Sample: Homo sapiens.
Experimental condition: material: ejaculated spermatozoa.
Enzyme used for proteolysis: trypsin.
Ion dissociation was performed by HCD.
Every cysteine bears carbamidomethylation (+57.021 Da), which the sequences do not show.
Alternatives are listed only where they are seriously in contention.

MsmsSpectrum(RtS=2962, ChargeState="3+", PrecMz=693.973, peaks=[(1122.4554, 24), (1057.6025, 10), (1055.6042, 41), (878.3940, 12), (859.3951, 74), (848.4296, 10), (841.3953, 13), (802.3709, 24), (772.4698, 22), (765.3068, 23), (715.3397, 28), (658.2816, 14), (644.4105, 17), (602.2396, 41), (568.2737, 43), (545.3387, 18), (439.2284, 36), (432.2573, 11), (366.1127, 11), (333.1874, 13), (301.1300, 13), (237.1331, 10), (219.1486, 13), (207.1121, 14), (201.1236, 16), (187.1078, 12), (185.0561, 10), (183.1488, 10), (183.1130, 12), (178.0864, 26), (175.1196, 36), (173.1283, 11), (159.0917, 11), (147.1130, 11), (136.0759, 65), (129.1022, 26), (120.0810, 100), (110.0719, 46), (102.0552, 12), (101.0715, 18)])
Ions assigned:
m/z 175.1196: y1
m/z 439.2284: y3
m/z 568.2737: y4
m/z 715.3397: y5
m/z 802.3709: y6
m/z 859.3951: y7
m/z 366.1127: b2
m/z 602.2396: b4
m/z 765.3068: b5
m/z 878.3940: b6
m/z 1122.4554: b8
m/z 841.3953: y7-H2O
m/z 178.0864: a1
m/z 237.1331: internal VH
m/z 301.1300: internal HY
m/z 102.0552: immonium E
m/z 110.0719: immonium H
m/z 120.0810: immonium F
m/z 136.0759: immonium Y
Ranking: {"[Acetyl]-YCVHYLEDVGSFEYTR": "99%"}
Mods: acetylation on the N-terminus
Formula: C94H130N22O30S
From protein: Geranylgeranyl pyrophosphate synthase (GGPS1, O95749)
Measured neutral mass: 2078.897 Da